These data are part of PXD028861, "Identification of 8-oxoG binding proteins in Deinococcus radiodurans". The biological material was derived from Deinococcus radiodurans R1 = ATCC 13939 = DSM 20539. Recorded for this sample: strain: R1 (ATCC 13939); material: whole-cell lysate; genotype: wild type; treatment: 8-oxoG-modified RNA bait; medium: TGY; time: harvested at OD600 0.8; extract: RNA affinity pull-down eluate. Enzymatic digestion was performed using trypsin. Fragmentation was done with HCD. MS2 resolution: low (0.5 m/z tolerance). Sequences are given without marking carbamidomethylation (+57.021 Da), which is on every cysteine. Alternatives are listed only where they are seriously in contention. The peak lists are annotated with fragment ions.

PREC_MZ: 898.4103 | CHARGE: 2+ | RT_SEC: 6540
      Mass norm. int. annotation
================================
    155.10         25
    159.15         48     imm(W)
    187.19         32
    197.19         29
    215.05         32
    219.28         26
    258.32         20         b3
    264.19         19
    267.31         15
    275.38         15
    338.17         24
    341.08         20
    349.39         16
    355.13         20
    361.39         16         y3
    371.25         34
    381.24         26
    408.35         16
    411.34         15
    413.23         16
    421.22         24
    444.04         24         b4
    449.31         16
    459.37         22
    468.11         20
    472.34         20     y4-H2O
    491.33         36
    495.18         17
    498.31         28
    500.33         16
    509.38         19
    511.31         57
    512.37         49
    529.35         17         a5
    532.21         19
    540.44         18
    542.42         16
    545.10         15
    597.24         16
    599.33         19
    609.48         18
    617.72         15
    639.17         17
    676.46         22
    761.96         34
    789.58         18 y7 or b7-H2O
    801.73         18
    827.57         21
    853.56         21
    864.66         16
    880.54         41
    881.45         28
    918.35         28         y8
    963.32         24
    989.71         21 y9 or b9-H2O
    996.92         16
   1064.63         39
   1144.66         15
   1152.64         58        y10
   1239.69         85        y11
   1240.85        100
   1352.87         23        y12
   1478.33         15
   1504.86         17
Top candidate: AGEWISYAEDALEEGR (99%)
PTMs: none
Molecular formula: C78H114N20O29
Intensity explained: 23%
Bond coverage: 6 of 15
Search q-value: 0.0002
Organism: Deinococcus radiodurans
Order not fixed by the main ion series: A1-E3, Y7-A8, E9-E13, E14-R16